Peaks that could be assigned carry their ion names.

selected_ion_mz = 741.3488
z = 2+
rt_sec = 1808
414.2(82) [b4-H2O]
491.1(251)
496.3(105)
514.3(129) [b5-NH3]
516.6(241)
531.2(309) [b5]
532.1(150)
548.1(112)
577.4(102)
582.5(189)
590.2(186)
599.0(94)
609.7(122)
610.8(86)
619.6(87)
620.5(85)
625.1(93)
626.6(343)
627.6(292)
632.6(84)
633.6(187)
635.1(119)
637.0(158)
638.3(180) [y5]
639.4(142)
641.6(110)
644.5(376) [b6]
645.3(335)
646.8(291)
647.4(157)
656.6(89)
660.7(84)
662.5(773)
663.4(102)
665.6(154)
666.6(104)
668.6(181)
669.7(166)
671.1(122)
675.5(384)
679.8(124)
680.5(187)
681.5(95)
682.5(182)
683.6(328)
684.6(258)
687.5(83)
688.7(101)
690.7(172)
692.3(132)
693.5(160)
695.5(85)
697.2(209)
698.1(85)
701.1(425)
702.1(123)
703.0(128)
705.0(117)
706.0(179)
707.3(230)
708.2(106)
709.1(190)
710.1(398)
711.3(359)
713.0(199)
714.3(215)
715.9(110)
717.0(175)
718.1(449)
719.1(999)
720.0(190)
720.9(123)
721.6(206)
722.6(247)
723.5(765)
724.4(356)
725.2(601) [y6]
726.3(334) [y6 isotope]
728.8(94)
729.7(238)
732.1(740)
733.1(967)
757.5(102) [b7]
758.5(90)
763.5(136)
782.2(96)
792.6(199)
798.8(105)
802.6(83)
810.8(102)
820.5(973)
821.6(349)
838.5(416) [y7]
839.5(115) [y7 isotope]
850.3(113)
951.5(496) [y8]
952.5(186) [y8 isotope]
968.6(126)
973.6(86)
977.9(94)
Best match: TDTNVILSM(ox)DNSR
Chance of being right: 99%
Competing matches: none close
Mods: oxidation on M9
Chemical formula: C58H100N18O25S
Calculated monoisotopic mass: 1480.6828 Da
Intensity explained: 15%
Bond coverage: 4 of 12
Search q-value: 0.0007
Residues whose order the peaks leave open: T1-V5, M9-R13

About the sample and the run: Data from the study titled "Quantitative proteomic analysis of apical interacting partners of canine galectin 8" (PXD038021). The sample originates from Canis lupus familiaris. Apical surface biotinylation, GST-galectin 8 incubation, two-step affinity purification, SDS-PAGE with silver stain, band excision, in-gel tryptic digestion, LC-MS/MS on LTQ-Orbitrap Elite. Experimental condition: treatment: GST-galectin 8 pull-down; extract: apical biotinylation and two-step affinity purification. The enzyme used for digestion was trypsin. Fragment spectra were generated by CID and measured on LTQ Orbitrap Elite. Fragment m/z values are accurate only to about 0.5.